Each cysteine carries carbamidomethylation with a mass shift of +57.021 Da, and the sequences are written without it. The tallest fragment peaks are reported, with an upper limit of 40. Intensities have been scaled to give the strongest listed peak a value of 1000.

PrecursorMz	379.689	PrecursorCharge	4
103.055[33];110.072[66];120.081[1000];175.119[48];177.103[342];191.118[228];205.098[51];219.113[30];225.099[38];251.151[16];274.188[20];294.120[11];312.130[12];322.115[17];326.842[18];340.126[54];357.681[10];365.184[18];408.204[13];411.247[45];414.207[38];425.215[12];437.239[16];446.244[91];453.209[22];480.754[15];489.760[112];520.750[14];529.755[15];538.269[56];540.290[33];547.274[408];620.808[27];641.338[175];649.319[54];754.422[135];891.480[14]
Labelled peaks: 175.12 -> y1, 274.19 -> y2, 411.25 -> y3, 540.29 -> y4, 641.34 -> y5, 754.42 -> y6, 891.48 -> y7, 446.24 -> y7++, 489.76 -> y8++, 326.84 -> y8+++, 547.27 -> y9++, 365.18 -> y9+++, 620.81 -> y10++, 414.21 -> y10+++, 649.32 -> y11++, 219.11 -> b2, 437.24 -> y7-H2O++, 480.75 -> y8-H2O++, 538.27 -> y9-H2O++, 191.12 -> a2, 177.10 -> internal FG-CO, 205.10 -> internal FG, 225.10 -> internal SH, 251.15 -> internal HL, 322.12 -> internal N(+0.98)SH-H2O, 340.13 -> internal N(+0.98)SH, 453.21 -> internal N(+0.98)SHL, 110.07 -> immonium H, 120.08 -> immonium F
Match: AFGFN(+0.98)SHLTEHVR (confidence 99%)
PTMs: deamidation on N5; Chemical formula: C68H98N20O20; Calculated monoisotopic mass: 1514.7266 Da; Matched intensity: 96%; Precursor neutral mass: 1514.727 Da

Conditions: Source species: Homo sapiens. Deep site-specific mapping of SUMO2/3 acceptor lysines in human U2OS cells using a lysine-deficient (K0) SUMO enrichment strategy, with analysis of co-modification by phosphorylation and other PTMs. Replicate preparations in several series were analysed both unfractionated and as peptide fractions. Recorded for this sample: strain: U2OS; material: cells; method: Q Exactive HF; fraction: F4. The enzyme used for digestion was trypsin. Acquired with HCD fragmentation.